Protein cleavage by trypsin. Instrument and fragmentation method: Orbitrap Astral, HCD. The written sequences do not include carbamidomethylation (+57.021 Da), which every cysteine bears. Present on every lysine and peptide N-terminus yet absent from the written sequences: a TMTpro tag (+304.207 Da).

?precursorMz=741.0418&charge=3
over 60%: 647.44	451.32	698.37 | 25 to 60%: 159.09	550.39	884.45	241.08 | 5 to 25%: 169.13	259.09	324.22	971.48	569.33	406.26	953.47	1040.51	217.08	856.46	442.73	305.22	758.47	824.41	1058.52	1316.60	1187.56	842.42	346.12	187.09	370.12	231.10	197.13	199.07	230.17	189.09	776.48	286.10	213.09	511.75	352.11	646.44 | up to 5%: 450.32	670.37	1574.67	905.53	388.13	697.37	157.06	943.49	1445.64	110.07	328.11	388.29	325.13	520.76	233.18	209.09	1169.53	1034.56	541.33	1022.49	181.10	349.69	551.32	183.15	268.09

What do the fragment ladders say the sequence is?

The 3+ precursor ion, m/z 741.0418, has neutral mass 2220.104 Da.

y ladder (C-terminus first), start = water + proton (19.018):
y1 451.32: +432.30 = K(+304.21)
y2 550.39: +99.07 = V
y3 647.44: +97.05 = P
y4 776.48: +129.04 = E
y5 905.53: +129.05 = E
y6 1034.56: +129.03 = E
Last y -> MH+ (whole peptide): 1186.55 = an unread stretch

Start at 1.007 (a proton) and follow the b series from the N-terminus:
b1 406.26: +405.25 = T with the terminal +304.21
b2 569.33: +163.07 = Y
b3 698.37: +129.04 = E
b4 884.45: +186.08 = W
b5 971.48: +87.03 = S
b6 1058.52: +87.04 = S
b7 1187.56: +129.04 = E
b8 1316.60: +129.04 = E
b9 1445.64: +129.04 = E
b10 1574.67: +129.03 = E
Last b ion to whole peptide (MH+, less water): 628.43 = an unread stretch

Assigned peptide TYEWSSEEEEPVK, theoretical mass 2220.108 Da.

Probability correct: 99%
Peaks accounted for: 451.32 y1; 550.39 y2; 647.44 y3; 324.22 y3^2; 776.48 y4; 905.53 y5; 1034.56 y6; 406.26 b1; 569.33 b2; 698.37 b3; 884.45 b4; 971.48 b5; 1058.52 b6; 1187.56 b7; 1316.60 b8; 1445.64 b9; 1574.67 b10; 758.47 y4-H2O; 551.32 b2-H2O; 953.47 b5-H2O; 1040.51 b6-H2O; 1169.53 b7-H2O; 541.33 a2; 670.37 a3; 856.46 a4; 169.13 PV-CO internal; 189.09 SE-CO internal; 197.13 PV internal; 199.07 SE-H2O internal; 217.08 SE internal; 231.10 EE-CO internal; 241.08 EE-H2O internal; 259.09 EE internal; 328.11 SEE-H2O internal; 346.12 SEE internal; 370.12 EEE-H2O internal; 388.13 EEE internal; 159.09 W immonium; 305.22 cleaved tag